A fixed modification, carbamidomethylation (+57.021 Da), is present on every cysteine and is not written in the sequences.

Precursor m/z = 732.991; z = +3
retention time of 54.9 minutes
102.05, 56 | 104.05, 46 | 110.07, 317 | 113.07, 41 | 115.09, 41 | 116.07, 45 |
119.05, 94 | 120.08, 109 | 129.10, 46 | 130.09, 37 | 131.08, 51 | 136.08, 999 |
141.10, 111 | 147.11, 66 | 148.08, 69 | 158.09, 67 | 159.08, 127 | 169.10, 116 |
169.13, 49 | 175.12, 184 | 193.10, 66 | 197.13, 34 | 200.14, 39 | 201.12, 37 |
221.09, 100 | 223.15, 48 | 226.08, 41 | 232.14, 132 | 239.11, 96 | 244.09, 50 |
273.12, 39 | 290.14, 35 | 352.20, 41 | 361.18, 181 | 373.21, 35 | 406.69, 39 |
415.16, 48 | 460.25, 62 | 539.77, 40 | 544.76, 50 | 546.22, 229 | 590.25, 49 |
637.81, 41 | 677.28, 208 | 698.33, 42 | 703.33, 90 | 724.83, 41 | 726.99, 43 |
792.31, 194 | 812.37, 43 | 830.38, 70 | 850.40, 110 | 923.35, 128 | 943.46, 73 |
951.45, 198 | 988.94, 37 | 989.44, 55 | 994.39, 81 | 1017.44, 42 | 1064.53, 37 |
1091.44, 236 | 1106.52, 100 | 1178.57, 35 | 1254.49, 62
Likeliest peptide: YGTGNVTHIYPAMN[Deamidated]SNDEGR, probability 99%
Intensity explained: 76%; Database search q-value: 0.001; Neutral mass: 2195.951 Da; Residues the ladder does not order: T3-H8, N16-D17
Annotation: 102.05 immonium E, 104.05 immonium M, 110.07 immonium H, 131.08 int GT-CO, 136.08 immonium Y, 141.10 int PA-CO, 158.09 y1-NH3, 159.08 int GT, 169.10 int PA, 175.12 y1, 193.10 a2, 201.12 int VT, 221.09 b2, 232.14 y2, 239.11 int TH, 273.12 int TGN, 352.20 int THI, 361.18 y3, 406.69 b8-H2O(2+), 415.16 int PAMN[Deamidated], 544.76 b10-H2O(2+), 546.22 y10(2+), 590.25 y5, 637.81 b12(2+), 677.28 y6, 703.33 b13(2+), 726.99 precursor-H2O(3+), 792.31 y7, 812.37 b8-H2O, 830.38 b8, 923.35 y8, 943.46 b9, 988.94 y18(2+), 989.44 y18(2+) iso1, 994.39 y9, 1017.44 y19(2+), 1091.44 y10, 1106.52 b10, 1254.49 y11

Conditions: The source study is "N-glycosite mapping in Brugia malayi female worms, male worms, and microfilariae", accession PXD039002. Material from Brugia malayi was analysed. Enzyme: trypsin. MS instrument: Q Exactive | fragmentation: HCD.